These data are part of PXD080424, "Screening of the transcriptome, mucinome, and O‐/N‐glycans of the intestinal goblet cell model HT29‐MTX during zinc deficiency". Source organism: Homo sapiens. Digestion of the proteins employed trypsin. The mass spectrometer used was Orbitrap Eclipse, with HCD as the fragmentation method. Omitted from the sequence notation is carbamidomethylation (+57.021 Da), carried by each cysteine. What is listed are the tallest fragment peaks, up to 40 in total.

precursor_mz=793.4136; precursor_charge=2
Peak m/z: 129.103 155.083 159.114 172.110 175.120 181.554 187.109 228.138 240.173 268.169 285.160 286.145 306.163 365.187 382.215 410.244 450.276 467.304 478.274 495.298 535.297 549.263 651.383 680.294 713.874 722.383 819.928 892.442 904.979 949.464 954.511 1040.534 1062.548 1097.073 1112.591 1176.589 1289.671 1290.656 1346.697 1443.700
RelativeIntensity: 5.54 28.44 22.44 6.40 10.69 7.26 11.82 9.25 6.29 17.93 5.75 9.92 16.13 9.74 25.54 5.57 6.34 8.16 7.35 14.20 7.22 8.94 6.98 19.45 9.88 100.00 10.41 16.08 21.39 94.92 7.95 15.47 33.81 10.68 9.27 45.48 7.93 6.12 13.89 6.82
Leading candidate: AAPGLNLGVIMNEMR (prob. 0.99)
Precursor error: +0.6 ppm; Source protein: Keratin, type I cytoskeletal 20 (KRT20, P35900); Measured neutral mass: 1584.813 Da; Cleavage: one end was not made by the enzyme
Peak assignments:
* 175.120 = y1
* 306.163 = y2
* 680.294 = y5
* 892.442 = y7
* 949.464 = y8
* 1062.548 = y9
* 1176.589 = y10
* 1289.671 = y11
* 1346.697 = y12
* 722.383 = y13(2+)
* 410.244 = b5
* 713.874 = y13-17(2+)
* 155.083 = int(PG)
* 268.169 = int(PGL)
* 285.160 = int(GLN)
* 495.298 = int(PGLNL)